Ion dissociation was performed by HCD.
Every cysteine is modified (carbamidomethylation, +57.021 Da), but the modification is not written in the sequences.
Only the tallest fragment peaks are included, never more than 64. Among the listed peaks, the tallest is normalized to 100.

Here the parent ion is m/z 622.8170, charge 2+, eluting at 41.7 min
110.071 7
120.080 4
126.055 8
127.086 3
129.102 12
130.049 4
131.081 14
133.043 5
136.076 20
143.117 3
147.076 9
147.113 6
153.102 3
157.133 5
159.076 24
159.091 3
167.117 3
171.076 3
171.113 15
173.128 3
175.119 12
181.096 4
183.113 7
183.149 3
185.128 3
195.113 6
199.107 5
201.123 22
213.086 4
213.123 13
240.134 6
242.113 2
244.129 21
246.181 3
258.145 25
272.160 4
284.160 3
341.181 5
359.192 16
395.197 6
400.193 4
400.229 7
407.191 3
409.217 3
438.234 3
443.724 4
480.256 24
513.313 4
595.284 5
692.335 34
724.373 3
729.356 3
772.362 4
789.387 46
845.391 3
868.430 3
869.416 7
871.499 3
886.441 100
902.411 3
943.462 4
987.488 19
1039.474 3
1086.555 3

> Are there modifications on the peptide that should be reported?
Modifications to report: none.

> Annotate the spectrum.
120.08 (immonium F) | 131.08 (a2) | 143.12 (internal-AV-28) | 159.08 (b2) | 167.12 (internal-PP-28) | 171.11 (internal-AV) | 173.13 (internal-VT-28) | 175.12 (y1) | 181.10 (internal-TP-18) | 183.11 (internal-VT-18) | 195.11 (internal-PP) | 199.11 (internal-TP) | 201.12 (internal-VT) | 213.09 (internal-PD) | 240.13 (b3-18) | 258.15 (b3) | 272.16 (internal-AVT) | 341.18 (b4-18) | 359.19 (b4) | 395.20 (y7^2+) | 407.19 (internal-PPPD) | 409.22 (y3) | 438.23 (b5-18) | 443.72 (y8^2+) | 480.26 (y4) | 595.28 (y5) | 692.34 (y6) | 772.36 (y7-17) | 789.39 (y7) | 868.43 (y8-18) | 869.42 (y8-17) | 886.44 (y8) | 987.49 (y9) | 1086.56 (y10)

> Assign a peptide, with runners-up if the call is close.
SAVTPPPDAFSR
Probability: 99%